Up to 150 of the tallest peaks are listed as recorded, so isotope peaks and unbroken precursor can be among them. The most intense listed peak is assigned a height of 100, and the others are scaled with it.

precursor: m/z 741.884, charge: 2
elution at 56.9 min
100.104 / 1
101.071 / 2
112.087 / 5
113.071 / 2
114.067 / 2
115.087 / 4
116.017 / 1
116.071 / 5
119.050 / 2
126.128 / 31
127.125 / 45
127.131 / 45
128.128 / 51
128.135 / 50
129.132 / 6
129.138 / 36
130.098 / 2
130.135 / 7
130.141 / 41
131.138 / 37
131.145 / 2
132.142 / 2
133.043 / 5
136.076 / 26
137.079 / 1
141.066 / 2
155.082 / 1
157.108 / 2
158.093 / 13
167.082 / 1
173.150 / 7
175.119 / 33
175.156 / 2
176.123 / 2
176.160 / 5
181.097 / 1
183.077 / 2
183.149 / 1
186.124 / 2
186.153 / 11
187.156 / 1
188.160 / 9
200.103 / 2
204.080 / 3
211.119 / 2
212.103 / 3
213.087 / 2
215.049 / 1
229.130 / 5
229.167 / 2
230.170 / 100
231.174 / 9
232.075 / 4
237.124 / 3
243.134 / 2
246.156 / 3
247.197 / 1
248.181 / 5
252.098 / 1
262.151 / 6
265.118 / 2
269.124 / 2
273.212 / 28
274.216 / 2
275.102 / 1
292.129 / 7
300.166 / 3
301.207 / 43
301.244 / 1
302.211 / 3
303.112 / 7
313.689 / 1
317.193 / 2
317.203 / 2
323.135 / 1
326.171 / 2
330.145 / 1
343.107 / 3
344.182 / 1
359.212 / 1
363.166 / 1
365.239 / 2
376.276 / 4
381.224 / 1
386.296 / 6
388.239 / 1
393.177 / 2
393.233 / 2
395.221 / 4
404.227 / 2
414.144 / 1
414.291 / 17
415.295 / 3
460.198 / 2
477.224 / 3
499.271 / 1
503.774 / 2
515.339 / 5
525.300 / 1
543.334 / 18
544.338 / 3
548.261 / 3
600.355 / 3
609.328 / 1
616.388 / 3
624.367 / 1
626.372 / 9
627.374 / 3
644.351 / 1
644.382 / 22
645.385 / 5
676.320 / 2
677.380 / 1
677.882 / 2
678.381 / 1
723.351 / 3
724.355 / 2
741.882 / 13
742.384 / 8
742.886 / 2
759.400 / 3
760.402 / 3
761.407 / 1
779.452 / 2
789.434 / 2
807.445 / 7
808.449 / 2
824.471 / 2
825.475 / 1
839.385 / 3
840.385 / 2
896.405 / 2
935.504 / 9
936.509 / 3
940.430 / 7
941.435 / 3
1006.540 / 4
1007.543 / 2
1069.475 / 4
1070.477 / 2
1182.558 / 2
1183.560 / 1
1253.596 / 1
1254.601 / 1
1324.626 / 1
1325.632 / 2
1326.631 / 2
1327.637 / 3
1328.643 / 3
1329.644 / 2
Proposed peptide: (tmt)-ALETYQAC(cam)AAR
Match confidence: 0.99
Formula: C60[13C]4H104N17[15N]O20S
Calculated mass: 1481.7500 Da
Protein: Cytochrome b-c1 complex subunit 6 (EMIHUDRAFT_73196, R1EE81)
Protein positions: 27-37
Organism: Emiliania huxleyi
Residues the ladder does not order: none
Annotation: 175.119 [y1]; 246.156 [y2]; 317.193 [y3]; 477.224 [y4]; 548.261 [y5]; 676.320 [y6]; 839.385 [y7]; 940.430 [y8]; 1069.475 [y9]; 1182.558 [y10]; 301.207 [b1]; 414.291 [b2]; 543.334 [b3]; 644.382 [b4]; 807.445 [b5]; 935.504 [b6]; 1006.540 [b7]; 157.108 [y1-18]; 158.093 [y1-17]; 229.130 [y2-17]; 300.166 [y3-17]; 460.198 [y4-17]; 626.372 [b4-18]; 789.434 [b5-18]; 273.212 [a1]; 386.296 [a2]; 515.339 [a3]; 616.388 [a4]; 779.452 [a5]; 741.882 [precursor^2]; 200.103 [internal QA]; 204.080 [internal AC(cam)-28]; 232.075 [internal AC(cam)]; 237.124 [internal TY-28]; 243.134 [internal LE]; 265.118 [internal TY]; 292.129 [internal YQ]; 303.112 [internal AC(cam)A]; 326.171 [internal LET-18]; 344.182 [internal LET]; 363.166 [internal YQA]; 393.177 [internal TYQ]; 101.071 [Q immonium]; 112.087 [R-17 immonium]; 133.043 [C(cam) immonium]; 136.076 [Y immonium]; 230.170 [cleaved tag]; 126.128 [reporter]; 127.125 [reporter]; 127.131 [reporter]; 128.128 [reporter]; 128.135 [reporter]; 129.132 [reporter]; 129.138 [reporter]; 130.135 [reporter]; 130.141 [reporter]; 131.138 [reporter]; 131.145 [reporter]; 132.142 [reporter iso1]; 137.079 [Y immonium iso1]; 176.123 [y1 iso1]; 231.174 [cleaved tag iso1]; 274.216 [a1 iso1]; 302.211 [b1 iso1]; 415.295 [b2 iso1]; 544.338 [b3 iso1]; 627.374 [b4-18 iso1]; 645.385 [b4 iso1]; 742.384 [precursor^2 iso1]; 742.886 [precursor^2 iso2]; 808.449 [b5 iso1]; 840.385 [y7 iso1]; 936.509 [b6 iso1]; 941.435 [y8 iso1]; 1007.543 [b7 iso1]; 1070.477 [y9 iso1]; 1183.560 [y10 iso1]

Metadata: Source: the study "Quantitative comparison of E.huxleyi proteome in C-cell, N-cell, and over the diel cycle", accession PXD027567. The material is from Emiliania huxleyi. Peptides were produced with trypsin as the protease. For these measurements the instrument was Q Exactive HF and fragmentation was done by HCD.